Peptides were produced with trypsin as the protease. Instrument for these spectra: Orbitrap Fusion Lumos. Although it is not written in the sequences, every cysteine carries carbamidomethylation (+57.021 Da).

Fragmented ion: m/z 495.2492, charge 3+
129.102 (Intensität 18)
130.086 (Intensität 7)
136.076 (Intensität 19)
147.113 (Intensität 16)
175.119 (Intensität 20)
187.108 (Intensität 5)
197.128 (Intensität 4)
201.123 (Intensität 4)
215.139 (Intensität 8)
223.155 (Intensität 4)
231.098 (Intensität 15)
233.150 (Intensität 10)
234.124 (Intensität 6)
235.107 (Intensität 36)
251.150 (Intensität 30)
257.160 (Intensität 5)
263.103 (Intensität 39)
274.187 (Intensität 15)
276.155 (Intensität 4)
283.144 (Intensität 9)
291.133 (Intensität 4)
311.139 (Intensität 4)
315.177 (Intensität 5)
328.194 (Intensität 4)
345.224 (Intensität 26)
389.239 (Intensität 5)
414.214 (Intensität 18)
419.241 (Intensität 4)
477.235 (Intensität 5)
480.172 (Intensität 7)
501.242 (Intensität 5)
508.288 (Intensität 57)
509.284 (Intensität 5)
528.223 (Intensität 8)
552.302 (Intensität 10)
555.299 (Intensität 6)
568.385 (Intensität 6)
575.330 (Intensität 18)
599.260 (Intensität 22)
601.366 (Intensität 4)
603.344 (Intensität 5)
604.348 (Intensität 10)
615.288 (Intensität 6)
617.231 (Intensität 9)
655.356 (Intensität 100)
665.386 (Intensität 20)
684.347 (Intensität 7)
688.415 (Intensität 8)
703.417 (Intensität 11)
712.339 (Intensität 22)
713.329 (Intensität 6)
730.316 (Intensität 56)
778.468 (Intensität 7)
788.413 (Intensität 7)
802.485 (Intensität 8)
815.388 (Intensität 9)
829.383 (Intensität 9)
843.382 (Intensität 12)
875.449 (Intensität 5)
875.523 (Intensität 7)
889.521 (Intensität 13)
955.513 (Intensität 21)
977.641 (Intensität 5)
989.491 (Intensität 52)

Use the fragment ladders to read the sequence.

The 3+ precursor at m/z 495.2492 corresponds to a neutral mass of 1482.726 Da.

We read the y series from the C-terminus, starting from water plus a proton (19.018):
y1 175.119: +156.101 = R
y2 274.187: +99.068 = V
y3 345.224: +71.037 = A
y4 508.288: +163.064 = Y
y5 655.356: +147.068 = F
From the final y ion to the full peptide (MH+): 828.38 = a gap, left open

b series read N-terminus first; origin at a proton (1.007):
b2 251.150: +250.143 = a gap (could be H + L/I, in either order)
b3 414.214: +163.064 = Y
b4 501.242: +87.028 = S
b5 615.288: +114.046 = N
b6 730.316: +115.028 = D
b7 829.383: +99.067 = V

These singly charged ions give only part of the sequence: [gap 250.143]YSNDVFYAVR.

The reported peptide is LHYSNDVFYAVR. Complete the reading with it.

- LH: calculated 250.143, observed 250.143
The whole peptide comes to 1482.726 Da, against 1482.726 measured.

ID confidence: 99%
Peak identities: 655.356 is y5; 508.288 is y4; 730.316 is b6; 235.107 is internal-YA; 251.150 is b2; 345.224 is y3; 175.119 is y1; 136.076 is Imm-Y; 414.214 is b3; 274.187 is y2; 283.144 is internal-FY-CO; 829.383 is b7; 480.172 is internal-YSND; 615.288 is b5; 501.242 is b4; 257.160 is y2-NH3; 311.139 is internal-FY; 223.155 is a2; 328.194 is y3-NH3
Likely co-fragmented peptide: NPLLYIEK (2+, m/z 495.29): 147.113 is y1; 276.155 is y2; 389.239 is y3; 552.302 is y4; 665.386 is y5; 778.468 is y6; 875.523 is y7